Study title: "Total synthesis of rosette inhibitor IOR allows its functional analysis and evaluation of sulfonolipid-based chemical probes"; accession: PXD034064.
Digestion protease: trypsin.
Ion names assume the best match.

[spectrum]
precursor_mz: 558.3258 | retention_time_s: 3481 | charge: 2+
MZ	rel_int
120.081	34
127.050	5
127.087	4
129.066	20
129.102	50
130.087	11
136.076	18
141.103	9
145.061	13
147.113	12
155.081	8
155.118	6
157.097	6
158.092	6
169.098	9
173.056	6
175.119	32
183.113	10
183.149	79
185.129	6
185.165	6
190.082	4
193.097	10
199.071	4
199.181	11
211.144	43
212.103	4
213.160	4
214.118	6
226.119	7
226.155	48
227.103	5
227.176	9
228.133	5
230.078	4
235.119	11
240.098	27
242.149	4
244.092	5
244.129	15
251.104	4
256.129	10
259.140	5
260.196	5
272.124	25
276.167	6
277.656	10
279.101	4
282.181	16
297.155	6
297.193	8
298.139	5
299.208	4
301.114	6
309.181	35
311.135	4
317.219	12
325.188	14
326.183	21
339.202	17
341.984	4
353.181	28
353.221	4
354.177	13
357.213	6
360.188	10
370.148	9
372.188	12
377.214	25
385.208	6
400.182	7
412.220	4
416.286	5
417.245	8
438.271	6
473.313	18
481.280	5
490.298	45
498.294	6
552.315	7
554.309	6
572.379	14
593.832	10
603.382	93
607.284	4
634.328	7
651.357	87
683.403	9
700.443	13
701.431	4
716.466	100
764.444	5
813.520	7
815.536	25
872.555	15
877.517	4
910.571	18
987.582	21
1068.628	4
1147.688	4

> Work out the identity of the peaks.
mz,ion
175.12,y1 +R
276.17,y2 +T
377.21,y3 +T
490.30,y4 +I
603.38,y5 +L
716.47,y6 +I
815.54,y7 +V
872.56,y8 +G
987.58,y9 +N[Deamidated]
129.07,b2 +GA
244.09,b3 +N[Deamidated]
301.11,b4 +G
400.18,b5 +V
158.09,y1-NH3
259.14,y2-NH3
360.19,y3-NH3
372.19,a5
272.12,internal-N[Deamidated]GV
385.21,internal-N[Deamidated]GVI

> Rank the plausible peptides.
GAN[Deamidated]GVILITTR (confident, 99%)

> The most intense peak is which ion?
The ion at m/z 716.466 is y6, corresponding to the last 6 residues (ILITTR), charge 1+.

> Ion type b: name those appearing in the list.
b2, b3, b4 and b5.

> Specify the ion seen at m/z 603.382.
m/z: 603.382 | Ion: y5 | Description: the last 5 residues (LITTR), charge 1+

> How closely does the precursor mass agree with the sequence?
The m/z calculates to 558.3246, so the error is +2.2 ppm.